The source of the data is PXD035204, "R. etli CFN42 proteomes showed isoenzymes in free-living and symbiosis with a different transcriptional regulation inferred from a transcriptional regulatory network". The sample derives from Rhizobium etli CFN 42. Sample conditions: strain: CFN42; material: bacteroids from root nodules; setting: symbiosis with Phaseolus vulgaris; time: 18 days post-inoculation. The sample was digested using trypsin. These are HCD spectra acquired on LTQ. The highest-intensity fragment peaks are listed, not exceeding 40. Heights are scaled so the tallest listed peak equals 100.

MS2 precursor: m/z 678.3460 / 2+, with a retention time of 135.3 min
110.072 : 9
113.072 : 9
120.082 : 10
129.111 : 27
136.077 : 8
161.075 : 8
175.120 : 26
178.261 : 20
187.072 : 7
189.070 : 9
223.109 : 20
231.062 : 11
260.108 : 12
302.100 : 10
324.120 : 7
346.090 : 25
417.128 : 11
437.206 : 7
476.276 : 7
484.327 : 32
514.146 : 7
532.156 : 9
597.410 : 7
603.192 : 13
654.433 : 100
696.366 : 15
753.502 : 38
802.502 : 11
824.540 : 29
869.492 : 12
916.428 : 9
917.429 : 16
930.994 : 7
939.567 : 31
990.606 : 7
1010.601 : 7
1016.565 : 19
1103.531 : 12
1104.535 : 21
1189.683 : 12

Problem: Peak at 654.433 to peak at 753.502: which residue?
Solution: The step is 99.069; valine (V) has residue mass 99.068 and matches it.

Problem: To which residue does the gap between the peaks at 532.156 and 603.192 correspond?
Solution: Gap: 71.036 | Match: alanine (A) | Residue mass: 71.037

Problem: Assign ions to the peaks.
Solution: 175.12 (y1 +R); 484.33 (y4 +PVI); 597.41 (y5 +L); 654.43 (y6 +G); 753.50 (y7 +V); 824.54 (y8 +A); 939.57 (y9 +D); 1010.60 (y10 +A); 231.06 (b2 +DD); 346.09 (b3 +D); 417.13 (b4 +A); 532.16 (b5 +D); 603.19 (b6 +A); 514.15 (b5-H2O); 187.07 (internal DA); 302.10 (internal DDA)

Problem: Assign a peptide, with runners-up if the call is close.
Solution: DDDADAVGLPVIR
Estimated confidence: 99%

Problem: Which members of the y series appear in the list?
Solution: y1, y4, y5, y6, y7, y8, y9 and y10.

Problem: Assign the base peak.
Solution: Peak at m/z 654.433, assigned y6: the last 6 residues (GLPVIR), charge 1+.

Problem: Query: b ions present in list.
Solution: b2, b3, b4, b5 and b6.